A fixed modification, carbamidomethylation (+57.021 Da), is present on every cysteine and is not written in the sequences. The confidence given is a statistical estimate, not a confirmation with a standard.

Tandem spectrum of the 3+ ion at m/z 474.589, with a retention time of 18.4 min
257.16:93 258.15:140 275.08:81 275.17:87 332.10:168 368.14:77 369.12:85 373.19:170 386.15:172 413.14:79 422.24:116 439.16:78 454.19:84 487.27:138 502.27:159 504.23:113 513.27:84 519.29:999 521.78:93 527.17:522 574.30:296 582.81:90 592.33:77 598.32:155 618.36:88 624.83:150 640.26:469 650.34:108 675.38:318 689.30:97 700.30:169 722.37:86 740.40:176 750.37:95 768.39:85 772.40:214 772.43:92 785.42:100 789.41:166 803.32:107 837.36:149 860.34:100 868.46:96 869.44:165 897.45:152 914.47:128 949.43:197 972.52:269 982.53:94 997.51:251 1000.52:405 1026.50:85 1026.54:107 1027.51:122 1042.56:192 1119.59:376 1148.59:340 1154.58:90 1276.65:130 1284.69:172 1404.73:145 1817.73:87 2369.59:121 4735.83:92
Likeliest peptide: HLEHVRPMFQK [99%]
PTMs: none
Formula: C64H100N20O15S
Labelled peaks:
- 1000.52: b8+
- 574.30: b9++
- 972.52: a8+
- 1042.56: y8+
- 1284.69: y10+
- 789.41: y6-NH3+
- 598.32: b5-H2O+
- 258.15: y2-NH3+
- 422.24: y3+
- 504.23: int. PMFQ
- 650.34: y5+
- 257.16: y2-H2O+
- 521.78: y8++
- 772.43: b6+
- 1154.58: y9-NH3+
- 275.17: y2+
- 513.27: y8-NH3++

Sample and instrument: Taxon: Adineta vaga. Conditions of this sample: material: whole animal soluble protein extract. For digestion, trypsin was used. Run on timsTOF Pro.